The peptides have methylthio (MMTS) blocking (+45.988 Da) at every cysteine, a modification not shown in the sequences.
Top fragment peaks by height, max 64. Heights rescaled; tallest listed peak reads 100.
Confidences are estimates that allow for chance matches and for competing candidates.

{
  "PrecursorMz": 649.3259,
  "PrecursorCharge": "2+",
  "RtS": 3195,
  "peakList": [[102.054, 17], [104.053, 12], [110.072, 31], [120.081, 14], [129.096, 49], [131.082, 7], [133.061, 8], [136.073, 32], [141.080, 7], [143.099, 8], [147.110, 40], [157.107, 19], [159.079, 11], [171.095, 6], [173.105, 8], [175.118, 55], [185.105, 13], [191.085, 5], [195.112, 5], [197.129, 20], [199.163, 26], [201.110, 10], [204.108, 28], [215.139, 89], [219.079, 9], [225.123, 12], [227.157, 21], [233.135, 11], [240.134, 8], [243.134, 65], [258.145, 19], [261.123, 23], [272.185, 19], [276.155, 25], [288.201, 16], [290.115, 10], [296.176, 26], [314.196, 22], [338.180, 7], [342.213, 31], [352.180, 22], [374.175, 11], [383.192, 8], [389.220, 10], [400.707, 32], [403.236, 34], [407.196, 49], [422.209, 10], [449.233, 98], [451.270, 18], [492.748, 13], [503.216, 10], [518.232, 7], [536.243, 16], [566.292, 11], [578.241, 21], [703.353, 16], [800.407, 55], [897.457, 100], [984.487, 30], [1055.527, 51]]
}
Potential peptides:
* EIASPPHDLYR, 90%
Modified residues: none; Monoisotopic mass: 1296.6463 Da; Mass error: -6.9 ppm; Bonds covered: 9 of 10; Protein's organism: Gallus gallus
Peaks accounted for:
897.457	y7
449.233	y7^2
215.139	a2
243.134	b2
800.407	y6
175.118	y1
1055.527	y9
400.707	y6^2
136.073	imm Y
110.072	imm H
984.487	y8
352.180	y5^2
157.107	y1-18
451.270	y3
102.054	a1
703.353	y5
492.748	y8^2
225.123	b2-18
566.292	y4
383.192	b4-18
338.180	y2
195.112	int PP

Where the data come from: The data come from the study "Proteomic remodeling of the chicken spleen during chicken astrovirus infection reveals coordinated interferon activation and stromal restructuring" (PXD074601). Sampled organism(s): Gallus gallus. Experimental condition: strain: specific-pathogen-free White Leghorn; material: spleen; time: 4 days post-infection. Proteins were subjected to digestion with trypsin. The data come from Q Exactive.